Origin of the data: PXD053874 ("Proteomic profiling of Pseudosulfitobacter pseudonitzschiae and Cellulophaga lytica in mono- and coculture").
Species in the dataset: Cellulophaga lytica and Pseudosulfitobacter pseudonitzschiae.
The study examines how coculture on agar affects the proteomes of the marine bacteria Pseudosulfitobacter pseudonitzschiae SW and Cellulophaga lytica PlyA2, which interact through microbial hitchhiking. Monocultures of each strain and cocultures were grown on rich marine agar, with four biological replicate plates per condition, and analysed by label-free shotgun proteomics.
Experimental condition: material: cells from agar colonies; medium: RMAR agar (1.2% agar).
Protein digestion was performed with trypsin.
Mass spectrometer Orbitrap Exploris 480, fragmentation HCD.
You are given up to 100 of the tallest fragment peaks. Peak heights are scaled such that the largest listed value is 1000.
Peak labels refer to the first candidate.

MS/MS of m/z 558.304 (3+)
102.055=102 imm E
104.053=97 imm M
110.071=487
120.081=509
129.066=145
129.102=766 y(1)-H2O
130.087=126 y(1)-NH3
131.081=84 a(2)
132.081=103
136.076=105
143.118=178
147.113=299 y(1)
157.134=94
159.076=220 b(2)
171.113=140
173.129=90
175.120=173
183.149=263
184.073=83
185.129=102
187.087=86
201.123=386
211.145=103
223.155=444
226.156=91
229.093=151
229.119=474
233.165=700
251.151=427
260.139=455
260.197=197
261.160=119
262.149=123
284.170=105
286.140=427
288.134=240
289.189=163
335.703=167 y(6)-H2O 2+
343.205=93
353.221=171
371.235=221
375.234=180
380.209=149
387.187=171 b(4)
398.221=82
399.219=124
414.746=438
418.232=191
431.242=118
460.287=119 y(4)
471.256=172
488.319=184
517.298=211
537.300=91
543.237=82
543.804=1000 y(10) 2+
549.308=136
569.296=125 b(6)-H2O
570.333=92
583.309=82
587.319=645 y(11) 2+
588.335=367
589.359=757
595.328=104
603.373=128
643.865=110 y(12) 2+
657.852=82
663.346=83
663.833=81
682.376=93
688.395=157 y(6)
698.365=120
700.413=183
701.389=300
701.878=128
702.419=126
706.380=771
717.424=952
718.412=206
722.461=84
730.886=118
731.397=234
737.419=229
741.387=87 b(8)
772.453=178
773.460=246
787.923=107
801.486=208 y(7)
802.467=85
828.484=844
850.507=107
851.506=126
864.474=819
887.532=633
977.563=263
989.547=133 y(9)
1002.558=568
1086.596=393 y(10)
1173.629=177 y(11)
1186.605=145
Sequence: TGLDISPGMLEVGKQK (99%)
Modified residues: none | Molecular formula: C72H125N19O24S | Bond coverage: 10 of 15 | Protein: Demethylmenaquinone methyltransferase (menG, F0RB79) | Residues: 84-99 | Neutral mass: 1671.890 Da | Peptide ends: one end was not made by the enzyme | Order not fixed by the main ion series: T1-G2, L3-D4, E11-V12, G13-Q15